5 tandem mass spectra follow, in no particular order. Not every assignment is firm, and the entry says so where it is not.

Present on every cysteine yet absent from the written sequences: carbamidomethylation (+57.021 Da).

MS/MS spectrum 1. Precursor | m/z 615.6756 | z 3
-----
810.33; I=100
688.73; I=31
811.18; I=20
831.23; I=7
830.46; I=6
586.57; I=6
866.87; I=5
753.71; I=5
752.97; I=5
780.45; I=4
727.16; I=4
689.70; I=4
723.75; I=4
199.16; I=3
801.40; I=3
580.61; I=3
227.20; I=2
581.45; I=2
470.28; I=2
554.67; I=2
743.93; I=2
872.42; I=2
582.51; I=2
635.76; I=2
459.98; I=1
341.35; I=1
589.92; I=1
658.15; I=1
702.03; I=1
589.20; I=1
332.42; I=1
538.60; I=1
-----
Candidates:
- LLNAQKAFTGIEDPVTK [90%]
Calculated mass: 1844.0044 Da | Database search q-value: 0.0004
Peak annotations:
810.33 → y15 2+
688.73 → y6
752.97 → y14 2+
689.70 → y6 13C
199.16 → a2
227.20 → b2
743.93 → y14-H2O 2+

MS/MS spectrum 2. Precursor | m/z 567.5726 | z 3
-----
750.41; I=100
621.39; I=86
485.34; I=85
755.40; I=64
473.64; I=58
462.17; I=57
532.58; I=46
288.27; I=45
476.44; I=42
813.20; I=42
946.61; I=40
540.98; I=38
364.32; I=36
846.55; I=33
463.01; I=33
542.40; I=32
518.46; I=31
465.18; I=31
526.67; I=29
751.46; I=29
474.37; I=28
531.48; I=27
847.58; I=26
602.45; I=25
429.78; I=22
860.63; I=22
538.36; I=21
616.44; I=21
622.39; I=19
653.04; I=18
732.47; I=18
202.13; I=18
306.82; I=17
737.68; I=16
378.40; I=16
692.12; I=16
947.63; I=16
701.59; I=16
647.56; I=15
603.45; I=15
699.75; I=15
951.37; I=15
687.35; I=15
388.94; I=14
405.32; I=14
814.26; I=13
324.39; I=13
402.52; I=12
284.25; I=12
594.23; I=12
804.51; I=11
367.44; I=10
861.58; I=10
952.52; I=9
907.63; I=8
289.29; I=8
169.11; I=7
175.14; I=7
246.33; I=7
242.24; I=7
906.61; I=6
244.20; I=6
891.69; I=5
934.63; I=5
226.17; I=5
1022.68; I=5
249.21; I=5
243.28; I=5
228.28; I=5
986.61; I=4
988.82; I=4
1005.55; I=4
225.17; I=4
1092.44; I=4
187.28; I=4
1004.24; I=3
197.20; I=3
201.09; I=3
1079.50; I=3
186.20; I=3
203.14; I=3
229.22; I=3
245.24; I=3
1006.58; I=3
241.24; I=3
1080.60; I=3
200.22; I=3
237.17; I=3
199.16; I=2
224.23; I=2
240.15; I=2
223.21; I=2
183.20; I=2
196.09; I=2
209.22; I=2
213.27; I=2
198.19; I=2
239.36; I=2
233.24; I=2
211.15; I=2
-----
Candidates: no reliable match

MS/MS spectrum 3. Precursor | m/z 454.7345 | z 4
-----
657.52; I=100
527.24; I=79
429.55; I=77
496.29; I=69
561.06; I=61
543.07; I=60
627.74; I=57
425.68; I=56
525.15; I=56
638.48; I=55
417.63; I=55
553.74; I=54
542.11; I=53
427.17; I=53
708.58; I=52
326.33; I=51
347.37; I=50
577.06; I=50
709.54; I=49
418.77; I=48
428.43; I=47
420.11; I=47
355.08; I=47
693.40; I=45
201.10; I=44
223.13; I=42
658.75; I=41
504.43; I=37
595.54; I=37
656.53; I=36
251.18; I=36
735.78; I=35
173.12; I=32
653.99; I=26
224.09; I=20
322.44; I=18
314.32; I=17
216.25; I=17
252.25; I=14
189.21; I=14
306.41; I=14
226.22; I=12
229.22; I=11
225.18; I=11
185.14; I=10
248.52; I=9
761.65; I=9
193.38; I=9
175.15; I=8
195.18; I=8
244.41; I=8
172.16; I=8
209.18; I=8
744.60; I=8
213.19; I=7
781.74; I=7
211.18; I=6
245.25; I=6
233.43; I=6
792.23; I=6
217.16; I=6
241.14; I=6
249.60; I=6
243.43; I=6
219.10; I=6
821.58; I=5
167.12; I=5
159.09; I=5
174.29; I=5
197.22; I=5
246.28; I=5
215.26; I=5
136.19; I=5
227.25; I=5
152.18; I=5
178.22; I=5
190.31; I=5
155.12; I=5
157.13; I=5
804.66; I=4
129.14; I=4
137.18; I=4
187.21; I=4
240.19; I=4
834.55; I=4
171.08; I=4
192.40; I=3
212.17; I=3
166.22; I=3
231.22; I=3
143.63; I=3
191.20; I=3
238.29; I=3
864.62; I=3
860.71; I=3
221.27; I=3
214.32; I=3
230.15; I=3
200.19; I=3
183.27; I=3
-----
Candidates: no peptide assigned

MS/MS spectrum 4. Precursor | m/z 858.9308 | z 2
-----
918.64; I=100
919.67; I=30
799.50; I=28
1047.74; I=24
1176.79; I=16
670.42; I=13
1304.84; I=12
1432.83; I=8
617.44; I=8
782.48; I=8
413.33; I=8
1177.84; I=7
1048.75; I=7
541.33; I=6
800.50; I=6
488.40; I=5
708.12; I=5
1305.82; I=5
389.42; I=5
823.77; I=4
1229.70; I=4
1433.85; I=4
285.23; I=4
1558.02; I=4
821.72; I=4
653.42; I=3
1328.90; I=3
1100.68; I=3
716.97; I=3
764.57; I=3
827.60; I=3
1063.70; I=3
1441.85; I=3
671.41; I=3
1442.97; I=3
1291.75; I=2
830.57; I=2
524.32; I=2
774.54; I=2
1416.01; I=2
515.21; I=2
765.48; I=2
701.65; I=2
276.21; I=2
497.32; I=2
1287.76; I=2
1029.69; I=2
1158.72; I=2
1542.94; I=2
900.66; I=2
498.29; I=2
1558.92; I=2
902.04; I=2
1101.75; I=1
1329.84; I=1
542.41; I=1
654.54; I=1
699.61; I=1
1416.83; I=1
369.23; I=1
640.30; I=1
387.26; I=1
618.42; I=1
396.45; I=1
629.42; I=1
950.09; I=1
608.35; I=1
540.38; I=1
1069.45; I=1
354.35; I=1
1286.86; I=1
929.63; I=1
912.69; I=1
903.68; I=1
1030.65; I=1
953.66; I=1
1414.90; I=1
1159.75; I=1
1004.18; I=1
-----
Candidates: none found

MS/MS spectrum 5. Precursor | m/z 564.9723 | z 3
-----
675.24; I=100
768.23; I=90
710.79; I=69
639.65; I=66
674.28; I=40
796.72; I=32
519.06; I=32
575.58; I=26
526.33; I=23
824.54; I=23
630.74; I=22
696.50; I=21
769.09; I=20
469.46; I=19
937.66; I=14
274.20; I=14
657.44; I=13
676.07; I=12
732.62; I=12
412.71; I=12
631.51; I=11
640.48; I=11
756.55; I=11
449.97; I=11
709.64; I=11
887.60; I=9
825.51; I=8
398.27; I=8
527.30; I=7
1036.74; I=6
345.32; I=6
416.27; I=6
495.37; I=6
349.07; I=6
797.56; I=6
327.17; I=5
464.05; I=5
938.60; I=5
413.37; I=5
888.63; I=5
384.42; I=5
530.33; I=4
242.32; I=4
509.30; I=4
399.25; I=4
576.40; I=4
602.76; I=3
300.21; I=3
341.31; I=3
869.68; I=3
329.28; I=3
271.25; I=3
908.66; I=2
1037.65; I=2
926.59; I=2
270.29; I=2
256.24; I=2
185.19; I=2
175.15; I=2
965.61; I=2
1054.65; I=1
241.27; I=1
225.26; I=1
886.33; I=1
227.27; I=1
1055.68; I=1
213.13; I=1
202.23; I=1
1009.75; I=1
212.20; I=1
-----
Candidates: no peptide assigned

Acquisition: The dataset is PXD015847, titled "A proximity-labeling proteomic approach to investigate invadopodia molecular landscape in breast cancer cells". The sample comes from Homo sapiens. BioID proximity biotinylation was used to map the in-cell neighbours of the invadopodia protein Tks5 in MDA-MB-231 breast cancer cells seeded on gelatin. Biotinylated proteins captured from cells expressing full-length Tks5-BirA*, PX-domain-deleted Tks5-BirA* (short form, not localized to invadopodia) or BirA* alone were compared by label-free quantification, with biological duplicates each injected three times. Digestion: trypsin. Instrument | LTQ Orbitrap Velos. Fragments were measured at unit resolution, so match them within 0.5 m/z.